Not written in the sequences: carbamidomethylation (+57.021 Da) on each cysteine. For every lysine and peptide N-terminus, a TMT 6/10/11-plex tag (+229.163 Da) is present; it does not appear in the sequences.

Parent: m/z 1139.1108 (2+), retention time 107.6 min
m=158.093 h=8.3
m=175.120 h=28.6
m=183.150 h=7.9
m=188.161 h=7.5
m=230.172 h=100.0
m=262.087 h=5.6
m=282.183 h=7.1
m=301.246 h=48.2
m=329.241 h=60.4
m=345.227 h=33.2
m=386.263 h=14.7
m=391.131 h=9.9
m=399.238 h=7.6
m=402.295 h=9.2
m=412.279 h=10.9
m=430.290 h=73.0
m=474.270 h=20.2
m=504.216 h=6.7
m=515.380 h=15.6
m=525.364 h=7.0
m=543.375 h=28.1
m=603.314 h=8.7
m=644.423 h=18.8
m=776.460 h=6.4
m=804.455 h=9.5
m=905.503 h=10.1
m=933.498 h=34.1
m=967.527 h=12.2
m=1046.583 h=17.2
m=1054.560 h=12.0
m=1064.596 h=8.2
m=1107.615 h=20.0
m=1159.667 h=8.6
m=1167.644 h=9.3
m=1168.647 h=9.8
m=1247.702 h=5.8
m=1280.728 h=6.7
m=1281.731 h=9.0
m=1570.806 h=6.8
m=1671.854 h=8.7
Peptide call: VTITCEIISPIAM[+15.9949]EEGLR
Assignment confidence: high, 99%
Also possible: none close
Calculated mass: 2276.1959 Da
Mass error: +4.9 ppm
Bond coverage: 12 of 17
Measured neutral mass: 2276.207 Da
Order not fixed by the main ion series: S9-M13, G16-L17
Identified fragments:
y1-NH3 158.093
y1 175.120
whole tag 230.172
int(TC) 262.087
int(PIA) 282.183
a1 301.246
b1 329.241
y3 345.227
int(TCE) 391.131
a2 402.295
b2-H2O 412.279
b2 430.290
y4 474.270
int(ITCE) 504.216
a3 515.380
b3-H2O 525.364
b3 543.375
y5 603.314
b4 644.423
a5 776.460
b5 804.455
a6 905.503
b6 933.498
y9-CH4SO 967.527
b7 1046.583
y10-CH4SO 1054.560
b8 1159.667
y11-CH4SO 1167.644
y11-CH4SO M+1 1168.647
y12-CH4SO 1280.728
y12-CH4SO M+1 1281.731

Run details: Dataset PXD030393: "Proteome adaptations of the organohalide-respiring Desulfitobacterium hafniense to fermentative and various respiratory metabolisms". This sample is of Desulfitobacterium hafniense DCB-2 origin. Experimental condition: strain: DCB-2; material: cells; extract: OFF-Gel peptide fraction; fraction: 01. Cleaved with trypsin. Instrument: Orbitrap Fusion Lumos (fragmentation by HCD).